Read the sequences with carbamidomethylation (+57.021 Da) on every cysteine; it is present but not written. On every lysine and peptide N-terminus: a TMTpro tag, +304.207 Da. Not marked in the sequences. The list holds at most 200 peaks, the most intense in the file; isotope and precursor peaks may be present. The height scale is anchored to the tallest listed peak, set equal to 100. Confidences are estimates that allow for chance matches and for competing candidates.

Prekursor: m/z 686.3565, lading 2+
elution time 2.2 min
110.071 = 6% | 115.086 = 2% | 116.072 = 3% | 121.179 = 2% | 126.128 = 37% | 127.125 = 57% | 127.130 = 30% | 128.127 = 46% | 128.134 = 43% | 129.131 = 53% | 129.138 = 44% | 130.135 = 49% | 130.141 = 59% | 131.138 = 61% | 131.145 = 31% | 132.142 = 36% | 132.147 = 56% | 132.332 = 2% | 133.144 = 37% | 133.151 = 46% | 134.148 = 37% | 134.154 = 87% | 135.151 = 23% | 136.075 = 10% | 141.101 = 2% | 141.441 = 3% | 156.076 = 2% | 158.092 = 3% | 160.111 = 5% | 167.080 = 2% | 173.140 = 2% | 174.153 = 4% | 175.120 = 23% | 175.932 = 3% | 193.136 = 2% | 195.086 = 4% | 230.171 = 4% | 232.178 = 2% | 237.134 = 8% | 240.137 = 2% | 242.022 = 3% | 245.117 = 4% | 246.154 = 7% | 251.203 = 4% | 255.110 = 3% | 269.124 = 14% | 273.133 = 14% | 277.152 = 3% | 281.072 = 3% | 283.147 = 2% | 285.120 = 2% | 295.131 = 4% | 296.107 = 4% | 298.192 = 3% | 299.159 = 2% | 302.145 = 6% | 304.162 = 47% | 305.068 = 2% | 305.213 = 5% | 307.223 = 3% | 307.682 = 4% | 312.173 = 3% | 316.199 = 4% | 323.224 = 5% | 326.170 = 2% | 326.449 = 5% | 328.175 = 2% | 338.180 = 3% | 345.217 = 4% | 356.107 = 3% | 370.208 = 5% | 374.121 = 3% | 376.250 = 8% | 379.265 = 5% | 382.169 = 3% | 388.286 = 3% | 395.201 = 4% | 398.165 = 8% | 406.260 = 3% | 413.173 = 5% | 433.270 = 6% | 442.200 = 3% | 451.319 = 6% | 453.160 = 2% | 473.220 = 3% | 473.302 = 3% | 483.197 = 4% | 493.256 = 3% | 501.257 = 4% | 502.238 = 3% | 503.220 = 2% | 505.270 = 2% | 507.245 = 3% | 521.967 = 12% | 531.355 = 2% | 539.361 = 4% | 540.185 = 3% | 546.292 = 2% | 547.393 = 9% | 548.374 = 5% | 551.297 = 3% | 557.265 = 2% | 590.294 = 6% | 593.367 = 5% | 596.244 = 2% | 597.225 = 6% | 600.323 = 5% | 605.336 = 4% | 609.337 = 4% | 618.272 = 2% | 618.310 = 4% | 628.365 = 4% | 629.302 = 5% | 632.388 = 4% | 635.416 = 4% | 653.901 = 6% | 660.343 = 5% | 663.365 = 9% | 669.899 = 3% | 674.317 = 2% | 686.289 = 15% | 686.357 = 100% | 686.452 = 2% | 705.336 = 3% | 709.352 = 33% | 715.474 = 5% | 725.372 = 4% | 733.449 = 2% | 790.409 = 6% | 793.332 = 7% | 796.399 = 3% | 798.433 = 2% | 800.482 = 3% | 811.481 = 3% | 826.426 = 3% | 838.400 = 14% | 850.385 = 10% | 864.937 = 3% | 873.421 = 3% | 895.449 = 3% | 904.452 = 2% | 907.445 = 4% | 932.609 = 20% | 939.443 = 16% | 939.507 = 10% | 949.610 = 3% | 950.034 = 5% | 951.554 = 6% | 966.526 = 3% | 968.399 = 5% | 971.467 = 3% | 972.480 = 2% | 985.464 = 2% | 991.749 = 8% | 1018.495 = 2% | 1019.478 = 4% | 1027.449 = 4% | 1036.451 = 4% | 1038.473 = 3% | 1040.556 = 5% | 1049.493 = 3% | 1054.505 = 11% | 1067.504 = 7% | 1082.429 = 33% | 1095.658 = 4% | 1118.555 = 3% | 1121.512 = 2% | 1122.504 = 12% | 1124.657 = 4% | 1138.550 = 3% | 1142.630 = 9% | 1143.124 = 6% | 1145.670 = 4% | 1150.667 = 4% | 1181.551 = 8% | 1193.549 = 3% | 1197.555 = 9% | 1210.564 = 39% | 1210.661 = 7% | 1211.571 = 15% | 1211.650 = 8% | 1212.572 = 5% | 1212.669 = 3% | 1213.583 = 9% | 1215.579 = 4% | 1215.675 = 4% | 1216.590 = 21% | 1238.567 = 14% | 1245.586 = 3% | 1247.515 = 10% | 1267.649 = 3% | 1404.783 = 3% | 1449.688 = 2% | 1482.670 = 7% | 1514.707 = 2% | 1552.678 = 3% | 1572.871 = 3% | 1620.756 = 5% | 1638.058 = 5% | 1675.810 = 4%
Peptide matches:
1) QTEYLEER [firm, 99%]
Formula: C53[13C]7H95N13[15N]2O21
Calculated mass: 1370.7002 Da
Precursor error: -1.3 ppm
Explained intensity: 57%
Cleavages seen: 7 of 7
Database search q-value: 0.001
Observed mass: 1370.698 Da
Cleavage: one end was not made by the enzyme
Marked peaks: tag reporter = 126.128, tag reporter = 127.125, tag reporter = 127.130, tag reporter = 128.127, tag reporter = 128.134, tag reporter = 129.131, tag reporter = 129.138, tag reporter = 130.135, tag reporter = 130.141, tag reporter = 131.138, tag reporter = 131.145, tag reporter = 132.142, tag reporter = 132.147, tag reporter = 133.144, tag reporter = 133.151, tag reporter = 134.148, tag reporter = 134.154, tag reporter = 135.151, Imm-Y = 136.075, y1-NH3 = 158.092, y1 = 175.120, y2 = 304.162, cleaved tag = 305.213, b1 = 433.270, internal TEYL = 507.245, y4 = 546.292, b3 = 663.365, precursor^2+ = 686.357, y5 = 709.352, a4 = 798.433, b4 = 826.426, y6 = 838.400, y7 = 939.443, b5 = 939.507

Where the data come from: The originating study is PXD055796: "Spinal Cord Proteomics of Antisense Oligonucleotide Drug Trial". The specimen is from Homo sapiens. Experimental condition: run type: fraction series; material: spinal cord tissue; extract: high-pH reversed-phase peptide fraction; fraction: 23. Peptides were produced with trypsin as the protease. Acquisition: HCD on Orbitrap Astral.